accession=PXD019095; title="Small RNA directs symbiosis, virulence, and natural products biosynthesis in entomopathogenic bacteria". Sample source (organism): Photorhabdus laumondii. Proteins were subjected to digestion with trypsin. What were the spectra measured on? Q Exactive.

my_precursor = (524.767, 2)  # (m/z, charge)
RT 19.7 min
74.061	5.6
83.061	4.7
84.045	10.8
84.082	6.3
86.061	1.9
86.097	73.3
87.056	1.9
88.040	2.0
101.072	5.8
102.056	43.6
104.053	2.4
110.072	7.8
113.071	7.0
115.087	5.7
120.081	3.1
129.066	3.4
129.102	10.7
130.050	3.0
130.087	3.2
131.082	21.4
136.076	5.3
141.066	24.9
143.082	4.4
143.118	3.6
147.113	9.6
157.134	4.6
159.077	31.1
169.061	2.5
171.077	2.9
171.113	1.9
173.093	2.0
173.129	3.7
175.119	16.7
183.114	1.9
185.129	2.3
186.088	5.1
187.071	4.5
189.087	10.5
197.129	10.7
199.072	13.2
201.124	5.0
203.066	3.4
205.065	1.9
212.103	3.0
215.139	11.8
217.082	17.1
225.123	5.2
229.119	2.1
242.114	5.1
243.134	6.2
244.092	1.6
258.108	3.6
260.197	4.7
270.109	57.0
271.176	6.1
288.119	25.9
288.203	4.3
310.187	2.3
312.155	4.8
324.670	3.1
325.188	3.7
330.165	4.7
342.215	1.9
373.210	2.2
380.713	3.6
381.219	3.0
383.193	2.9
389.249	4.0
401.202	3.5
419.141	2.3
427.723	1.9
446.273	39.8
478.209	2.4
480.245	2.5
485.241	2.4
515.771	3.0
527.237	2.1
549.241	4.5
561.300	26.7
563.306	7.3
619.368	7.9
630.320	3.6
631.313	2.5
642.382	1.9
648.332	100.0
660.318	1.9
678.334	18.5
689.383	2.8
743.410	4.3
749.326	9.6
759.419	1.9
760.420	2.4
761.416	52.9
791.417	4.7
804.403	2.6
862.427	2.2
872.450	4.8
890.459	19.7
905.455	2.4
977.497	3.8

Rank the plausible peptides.
ASELSDGTLR [very strong]

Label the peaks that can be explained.
imm. T at 74.06 | imm. E-H2O at 84.05 | imm. L/I at 86.10 | imm. D at 88.04 | imm. E at 102.06 | a2+ at 131.08 | b2-H2O+ at 141.07 | b2+ at 159.08 | LS-CO internal at 173.13 | y1+ at 175.12 | LS-H2O internal at 183.11 | SE-CO internal at 189.09 | TL-H2O internal at 197.13 | SE-H2O internal at 199.07 | LS internal at 201.12 | SD internal at 203.07 | TL internal at 215.14 | SE internal at 217.08 | EL-H2O internal at 225.12 | EL internal at 243.13 | b3-H2O+ at 270.11 | y2-NH3+ at 271.18 | b3+ at 288.12 | y2+ at 288.20 | SEL-H2O internal at 312.16 | y6++ at 324.67 | SEL internal at 330.17 | a4+ at 373.21 | b4-H2O+ at 383.19 | y3+ at 389.25 | b4+ at 401.20 | y4+ at 446.27 | y9-H2O++ at 480.25 | y5+ at 561.30 | y6-H2O+ at 630.32 | y6-H2O+ isotope at 631.31 | y6+ at 648.33 | y7-H2O+ at 743.41 | y7+ at 761.42 | y8-H2O+ at 872.45 | y8+ at 890.46 | y9+ at 977.50